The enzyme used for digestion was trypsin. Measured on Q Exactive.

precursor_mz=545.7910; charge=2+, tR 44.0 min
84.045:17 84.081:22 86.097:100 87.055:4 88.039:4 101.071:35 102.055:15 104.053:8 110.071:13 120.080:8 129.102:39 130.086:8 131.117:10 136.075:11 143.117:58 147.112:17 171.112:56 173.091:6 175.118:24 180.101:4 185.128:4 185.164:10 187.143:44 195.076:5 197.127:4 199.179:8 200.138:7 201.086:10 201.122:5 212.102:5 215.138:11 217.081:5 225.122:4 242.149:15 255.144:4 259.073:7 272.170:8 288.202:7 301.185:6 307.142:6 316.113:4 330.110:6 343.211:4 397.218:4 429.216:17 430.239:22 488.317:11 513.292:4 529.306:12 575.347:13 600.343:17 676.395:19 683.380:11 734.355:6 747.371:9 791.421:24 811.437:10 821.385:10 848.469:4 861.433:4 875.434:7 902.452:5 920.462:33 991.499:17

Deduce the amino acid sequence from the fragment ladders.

Precursor m/z 545.7910 at 2+ works out to 1089.567 Da neutral mass.

y ions: C-terminus first, starting mass water plus a proton (19.018):
y1 175.118: +156.100 = R
y2 288.202: +113.084 = L/I
y4 488.317: +200.115 = a mass that would fit L/I + S, or T + V
y5 575.347: +87.030 = S
y6 676.395: +101.048 = T
y7 791.421: +115.026 = D
y8 920.462: +129.041 = E
y9 991.499: +71.037 = A
The gap from the last y ion to the whole peptide (MH+) is 99.08, which corresponds to V

Reading, N- to C-terminus: VAEDTS<gap 200.115>LR (unresolved stretches are given as masses). Read L as L or I.

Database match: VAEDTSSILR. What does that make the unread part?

SI weighs 200.116, for the gap of 200.115.
Whole peptide: calculated 1089.567 Da, measured 1089.567.

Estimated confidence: secure
Explained peaks: immonium E-H2O 84.045, immonium L/I 86.097, immonium D 88.039, immonium E 102.055, a2 143.117, b2 171.112, internal-AE-CO 173.091, y1 175.118, internal-AE 201.086, internal-SI 201.122, internal-DT 217.081, y2 288.202, internal-AED 316.113, y4 488.317, y5 575.347, y6 676.395, y7 791.421, y8-H2O 902.452, y8 920.462, y9 991.499